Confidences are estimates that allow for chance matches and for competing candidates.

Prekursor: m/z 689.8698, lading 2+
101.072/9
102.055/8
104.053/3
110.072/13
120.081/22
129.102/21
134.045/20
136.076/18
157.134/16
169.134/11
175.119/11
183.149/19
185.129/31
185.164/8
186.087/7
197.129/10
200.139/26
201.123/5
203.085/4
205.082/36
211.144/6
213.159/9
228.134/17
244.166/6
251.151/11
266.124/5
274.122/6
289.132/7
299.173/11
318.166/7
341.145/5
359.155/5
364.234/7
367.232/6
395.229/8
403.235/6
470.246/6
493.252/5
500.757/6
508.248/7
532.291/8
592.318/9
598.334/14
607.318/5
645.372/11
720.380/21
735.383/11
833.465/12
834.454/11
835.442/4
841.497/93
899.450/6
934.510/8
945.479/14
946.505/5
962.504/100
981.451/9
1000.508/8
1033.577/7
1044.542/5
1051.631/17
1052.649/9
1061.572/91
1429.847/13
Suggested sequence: NINIHQLEVLAD
Estimated confidence: high, 99%
Chemical formula: C60H99N17O20
Theoretical neutral mass: 1377.7252 Da
Bonds covered: 8 of 11
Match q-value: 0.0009
Protein: Vitellogenin (NEMVEDRAFT_v1g205229, A7S177)
Neutral mass: 1377.725 Da
Assignments:
- b(8), 962.50
- b(9), 1061.57
- y(2), 205.08
- a(2), 200.14
- b(6), 720.38
- y(1), 134.05
- b(2), 228.13
- b(8)-NH3, 945.48
- Imm-H, 110.07
- b(7), 833.47
- b(5), 592.32
- Imm-Q, 101.07
- Imm-E, 102.06
- a(8), 934.51
- y(3), 318.17
- internal-HQLE, 508.25
- a(9), 1033.58
- b(9)-NH3, 1044.54
- internal-NIHQ, 493.25

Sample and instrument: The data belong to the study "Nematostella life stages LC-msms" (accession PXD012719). organism=Nematostella vectensis. Protein digestion was performed with trypsin. Analysis was carried out on Q Exactive. Fragment peaks have been charge-reduced to 1+ wherever their charge could be determined.